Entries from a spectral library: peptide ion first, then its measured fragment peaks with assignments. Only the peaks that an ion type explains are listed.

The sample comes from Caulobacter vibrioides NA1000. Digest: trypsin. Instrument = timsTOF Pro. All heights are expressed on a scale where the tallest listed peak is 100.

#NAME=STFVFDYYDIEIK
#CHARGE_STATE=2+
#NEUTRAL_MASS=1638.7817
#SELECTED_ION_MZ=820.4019
m/z	rel. int.	assignment
247.141	16	internal-FV
318.142	100	b3-H2O
336.155	39	b3
371.228	9	y3-H2O
389.237	43	y3
407.226	24	a4
417.214	30	b4-H2O
435.222	30	b4
502.324	10	y4
557.189	11	internal-DYYD
603.286	6	y9^2
617.350	10	y5
780.409	13	y6
943.479	36	y7
1058.502	39	y8
1205.566	25	y9
Confidence in the match: secure, 99%

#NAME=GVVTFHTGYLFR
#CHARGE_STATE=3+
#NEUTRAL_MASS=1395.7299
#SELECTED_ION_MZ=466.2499
m/z	rel. int.	assignment
285.135	8	internal-FH
435.269	15	y3
438.227	20	y7-H2O^2
511.773	13	y8-H2O^2
512.261	11	y8-NH3^2
562.286	10	y9-H2O^2
571.299	45	y9^2
598.325	13	y4
611.817	46	b11^2
620.826	67	y10^2
655.357	56	y5
756.401	81	y6
893.455	100	y7
Confidence in the match: secure, 99%